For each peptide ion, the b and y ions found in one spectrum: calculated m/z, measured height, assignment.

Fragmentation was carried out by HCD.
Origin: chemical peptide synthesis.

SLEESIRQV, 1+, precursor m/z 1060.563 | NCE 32
201.123 19 b2
246.145 12 y2
330.166 24 b3
402.246 19 y3
459.209 29 b4
515.330 14 y4
546.241 33 b5
602.362 81 y5
659.325 5 b6
731.405 77 y6
815.426 100 b7
860.447 8 y7
943.484 27 b8
973.531 4 y8

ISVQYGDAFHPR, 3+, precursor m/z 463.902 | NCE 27
175.119 8 y1
201.123 58 b2
205.119 7 y3²⁺
272.172 89 y2
278.653 5 y4²⁺
300.192 2 b3
314.172 18 y5²⁺
371.685 8 y6²⁺
400.196 37 y7²⁺
409.231 46 y3
428.250 5 b4
481.728 100 y8²⁺
545.757 66 y9²⁺
556.299 29 y4
591.314 1 b5
595.291 44 y10²⁺
627.336 33 y5
638.807 82 y11²⁺
742.363 16 y6
763.362 1 b7
799.385 75 y7
962.448 85 y8
1090.506 14 y9

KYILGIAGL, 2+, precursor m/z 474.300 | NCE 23
132.102 49 y1
189.123 100 y2
260.160 53 y3
292.166 4 b2
344.723 4 b6²⁺
373.245 4 y4
380.242 15 b7²⁺
405.250 18 b3
408.753 7 b8²⁺
430.266 20 y5
518.334 34 b4
543.350 17 y6
575.355 17 b5
656.434 3 y7
688.439 82 b6
759.476 89 b7
816.498 64 b8
819.497 1 y8

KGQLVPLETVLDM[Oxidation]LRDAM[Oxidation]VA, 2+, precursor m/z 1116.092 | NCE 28
314.182 5 b3
427.266 11 b4
526.335 100 b5
623.388 3 b6
678.324 3 y6
736.472 5 b7
853.429 5 y15²⁺
865.514 7 b8
912.998 10 b16²⁺
938.443 7 y8
948.517 4 b17²⁺
966.562 3 b9
1022.034 8 b18²⁺
1053.470 4 y9
1071.568 15 b19²⁺
1166.554 4 y10
1178.714 2 b11
1293.741 6 b12
1366.671 2 y12
1705.850 2 y15